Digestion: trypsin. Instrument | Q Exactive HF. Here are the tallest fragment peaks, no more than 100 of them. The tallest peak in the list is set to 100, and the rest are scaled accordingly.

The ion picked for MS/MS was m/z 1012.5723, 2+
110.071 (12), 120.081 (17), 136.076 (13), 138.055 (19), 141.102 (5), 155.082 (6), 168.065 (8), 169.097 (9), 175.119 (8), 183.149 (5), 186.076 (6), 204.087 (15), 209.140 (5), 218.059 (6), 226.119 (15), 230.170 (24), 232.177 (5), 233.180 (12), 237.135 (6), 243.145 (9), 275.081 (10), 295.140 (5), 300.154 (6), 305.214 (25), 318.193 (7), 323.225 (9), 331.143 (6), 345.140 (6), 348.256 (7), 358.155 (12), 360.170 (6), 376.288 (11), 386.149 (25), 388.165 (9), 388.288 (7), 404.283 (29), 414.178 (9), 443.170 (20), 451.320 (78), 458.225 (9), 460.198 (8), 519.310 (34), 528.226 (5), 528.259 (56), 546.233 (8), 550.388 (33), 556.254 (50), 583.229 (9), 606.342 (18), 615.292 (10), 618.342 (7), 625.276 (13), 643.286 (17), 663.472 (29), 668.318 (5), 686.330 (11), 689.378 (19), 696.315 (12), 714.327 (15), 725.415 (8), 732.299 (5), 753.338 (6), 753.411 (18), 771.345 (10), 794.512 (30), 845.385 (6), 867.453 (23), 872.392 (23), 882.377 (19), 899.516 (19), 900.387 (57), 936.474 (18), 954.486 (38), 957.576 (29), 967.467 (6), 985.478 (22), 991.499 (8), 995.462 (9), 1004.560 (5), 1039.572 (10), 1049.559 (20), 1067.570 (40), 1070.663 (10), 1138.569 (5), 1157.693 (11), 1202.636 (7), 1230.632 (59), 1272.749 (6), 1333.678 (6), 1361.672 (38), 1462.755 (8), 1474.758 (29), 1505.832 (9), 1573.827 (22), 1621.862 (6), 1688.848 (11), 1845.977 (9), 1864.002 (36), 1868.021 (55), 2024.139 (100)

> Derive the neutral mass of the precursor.
The value is 2023.130 Da, the product of (m/z − 1.00728) and 2.

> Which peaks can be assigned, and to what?
y1 +K(+304.21) at 451.32; y2 +V at 550.39; y3 +L at 663.47; y4 +M at 794.51; y5 +Y at 957.58; y6 +L at 1070.66; y7 +S at 1157.69; y10 +SFN at 1505.83; b1 +(+304.21)-V at 404.28; b2 +D at 519.31; b3 +S at 606.34; b4 +F at 753.41; b5 +N at 867.45; b6 +S at 954.49; b7 +L at 1067.57; b8 +Y at 1230.63; b9 +M at 1361.67; b10 +L at 1474.76; b11 +V at 1573.83; b6-H2O at 936.47; b7-H2O at 1049.56; a1 at 376.29; a4 at 725.42; a7 at 1039.57; a8 at 1202.64; a9 at 1333.68; precursor at 2024.14; Imm-F at 120.08; Imm-Y at 136.08; whole tag at 305.21

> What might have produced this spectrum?
(+304.21)-VDSFNSLYMLVK(+304.21) (99%)

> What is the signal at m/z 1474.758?
Assignment for m/z 1474.758: b10, i.e. the first 10 residues (VDSFNSLYML), charge 1+.

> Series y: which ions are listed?
y1, y2, y3, y4, y5, y6, y7 and y10.